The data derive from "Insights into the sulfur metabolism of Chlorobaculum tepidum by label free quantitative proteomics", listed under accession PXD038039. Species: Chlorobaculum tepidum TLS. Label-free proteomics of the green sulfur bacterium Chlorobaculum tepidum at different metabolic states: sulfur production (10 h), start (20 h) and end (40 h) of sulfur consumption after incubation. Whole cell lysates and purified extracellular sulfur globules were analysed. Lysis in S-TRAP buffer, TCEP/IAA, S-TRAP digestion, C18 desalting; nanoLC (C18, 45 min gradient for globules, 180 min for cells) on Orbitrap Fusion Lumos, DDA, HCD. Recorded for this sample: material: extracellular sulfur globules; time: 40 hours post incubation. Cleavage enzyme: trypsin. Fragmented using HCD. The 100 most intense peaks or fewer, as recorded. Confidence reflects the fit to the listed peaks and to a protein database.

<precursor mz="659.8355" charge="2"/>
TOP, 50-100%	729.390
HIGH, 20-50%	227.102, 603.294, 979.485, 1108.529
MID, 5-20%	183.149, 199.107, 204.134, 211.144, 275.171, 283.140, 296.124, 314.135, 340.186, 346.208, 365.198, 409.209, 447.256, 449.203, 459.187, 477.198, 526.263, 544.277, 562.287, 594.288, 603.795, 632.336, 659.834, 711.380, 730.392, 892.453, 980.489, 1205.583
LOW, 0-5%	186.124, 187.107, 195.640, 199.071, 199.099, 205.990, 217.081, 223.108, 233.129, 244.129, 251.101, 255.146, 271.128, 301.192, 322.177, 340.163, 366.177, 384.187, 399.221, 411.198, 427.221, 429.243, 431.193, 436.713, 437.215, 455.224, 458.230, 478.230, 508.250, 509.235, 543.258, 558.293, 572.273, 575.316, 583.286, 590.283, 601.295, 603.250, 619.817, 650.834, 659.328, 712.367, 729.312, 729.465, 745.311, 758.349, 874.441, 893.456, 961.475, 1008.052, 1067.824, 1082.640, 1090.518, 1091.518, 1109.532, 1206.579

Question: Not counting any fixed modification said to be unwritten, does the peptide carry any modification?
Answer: Negative.

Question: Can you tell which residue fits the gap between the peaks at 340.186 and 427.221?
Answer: The spacing of 87.035 matches serine (S), whose residue mass is 87.032.

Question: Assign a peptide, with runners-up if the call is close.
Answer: LPESYPGQTAAGK, confident

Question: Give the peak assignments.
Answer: {"183.15": "a2", "186.12": "y2-H2O", "187.11": "y2-NH3", "199.07": "ES-H2O internal", "199.11": "PE-CO internal", "204.13": "y2", "211.14": "b2", "217.08": "ES internal", "223.11": "SY-CO internal", "227.10": "PE internal", "244.13": "TAA internal", "251.10": "SY internal", "275.17": "y3", "283.14": "PGQ internal", "296.12": "PES-H2O internal", "314.14": "PES internal", "322.18": "b3-H2O", "340.19": "b3", "346.21": "y4", "365.20": "y8^2", "384.19": "PGQT internal", "399.22": "a4", "409.21": "b4-H2O", "427.22": "b4", "429.24": "y5-H2O", "447.26": "y5", "455.22": "PGQTA internal", "477.20": "PESY internal", "526.26": "PGQTAA internal", "558.29": "y6-NH3", "562.29": "a5", "572.27": "b5-H2O", "575.32": "y6", "590.28": "b5", "594.29": "y12-H2O^2", "603.29": "y12^2", "603.80": "y12^2 iso1", "632.34": "y7", "650.83": "prec-H2O^2", "659.83": "prec^2", "711.38": "y8-H2O", "712.37": "y8-NH3", "729.39": "y8", "730.39": "y8 iso1", "874.44": "y9-H2O", "892.45": "y9", "893.46": "y9 iso1", "961.48": "y10-H2O", "979.49": "y10", "980.49": "y10 iso1", "1090.52": "y11-H2O", "1091.52": "y11-H2O iso1", "1108.53": "y11", "1109.53": "y11 iso1", "1205.58": "y12", "1206.58": "y12 iso1"}

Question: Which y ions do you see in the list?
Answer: y2, y3, y4, y5, y6, y7, y8, y9, y10, y11 and y12.

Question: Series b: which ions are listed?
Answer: b2, b3, b4 and b5.